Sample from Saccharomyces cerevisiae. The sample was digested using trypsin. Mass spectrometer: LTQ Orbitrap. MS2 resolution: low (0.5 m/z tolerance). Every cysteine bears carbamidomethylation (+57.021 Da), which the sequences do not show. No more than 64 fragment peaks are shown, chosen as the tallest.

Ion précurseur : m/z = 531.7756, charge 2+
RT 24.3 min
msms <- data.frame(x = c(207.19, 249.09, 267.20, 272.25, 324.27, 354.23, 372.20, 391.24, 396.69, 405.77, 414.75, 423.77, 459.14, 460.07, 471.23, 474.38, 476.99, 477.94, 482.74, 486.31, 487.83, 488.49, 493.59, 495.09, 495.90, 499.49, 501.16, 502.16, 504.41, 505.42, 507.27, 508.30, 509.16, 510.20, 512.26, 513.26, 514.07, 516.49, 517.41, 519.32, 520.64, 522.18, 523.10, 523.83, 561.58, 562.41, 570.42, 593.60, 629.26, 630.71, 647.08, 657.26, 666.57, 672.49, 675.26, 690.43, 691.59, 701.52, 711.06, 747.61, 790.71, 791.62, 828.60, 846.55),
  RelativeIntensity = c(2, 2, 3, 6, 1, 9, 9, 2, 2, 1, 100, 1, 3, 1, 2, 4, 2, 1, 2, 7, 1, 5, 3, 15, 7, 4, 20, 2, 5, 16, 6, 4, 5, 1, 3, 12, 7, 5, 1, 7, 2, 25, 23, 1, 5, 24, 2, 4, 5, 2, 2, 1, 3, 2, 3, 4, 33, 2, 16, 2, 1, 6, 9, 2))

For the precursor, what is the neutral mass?
In daltons, 1061.537, from (m/z − 1.00728) × 2.

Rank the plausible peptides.
SFHEGNLPR[Label:13C(6)]
Estimated confidence: 99%

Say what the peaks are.
b3-H2O	354.23
b3	372.20
y3	391.24
y7++	414.75
b4	501.16
b4 isotope	502.16
y4	505.42
y5	562.41
b6	672.49
y6	691.59
y7	828.60